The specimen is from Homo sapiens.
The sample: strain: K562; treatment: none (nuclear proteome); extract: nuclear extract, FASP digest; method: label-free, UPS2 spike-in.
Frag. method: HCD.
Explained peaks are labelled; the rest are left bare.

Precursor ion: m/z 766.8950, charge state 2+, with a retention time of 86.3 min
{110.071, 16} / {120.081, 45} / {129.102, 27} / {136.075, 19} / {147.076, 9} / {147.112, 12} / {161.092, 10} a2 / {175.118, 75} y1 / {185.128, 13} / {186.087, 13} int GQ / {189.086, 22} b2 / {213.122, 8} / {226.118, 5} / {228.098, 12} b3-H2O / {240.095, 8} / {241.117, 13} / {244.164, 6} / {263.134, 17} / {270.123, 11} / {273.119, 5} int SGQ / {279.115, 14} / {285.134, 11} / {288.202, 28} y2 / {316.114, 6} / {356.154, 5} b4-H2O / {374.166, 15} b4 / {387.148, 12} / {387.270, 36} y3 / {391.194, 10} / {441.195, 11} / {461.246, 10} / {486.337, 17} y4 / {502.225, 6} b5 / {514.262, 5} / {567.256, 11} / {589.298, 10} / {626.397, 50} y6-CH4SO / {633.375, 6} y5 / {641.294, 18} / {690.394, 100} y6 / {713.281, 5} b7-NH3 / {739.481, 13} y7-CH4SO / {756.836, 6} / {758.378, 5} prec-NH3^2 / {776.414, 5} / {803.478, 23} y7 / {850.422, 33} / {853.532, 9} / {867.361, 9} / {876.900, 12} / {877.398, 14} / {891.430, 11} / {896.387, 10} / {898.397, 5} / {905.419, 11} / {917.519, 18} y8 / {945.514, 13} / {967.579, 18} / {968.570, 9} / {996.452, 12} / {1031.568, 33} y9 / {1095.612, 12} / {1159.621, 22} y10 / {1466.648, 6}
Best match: TSGQQNNIGM(ox)VVIR, secure, 99%
Formula: C62H109N21O22S
Calculated monoisotopic mass: 1531.7777 Da
Explained intensity: 50%
From protein: Small nuclear ribonucleoprotein G (SNRPG, P62308)
Residues: 50-63
Organism: Homo sapiens
Order not fixed by the main ion series: T1-S2, G3-Q4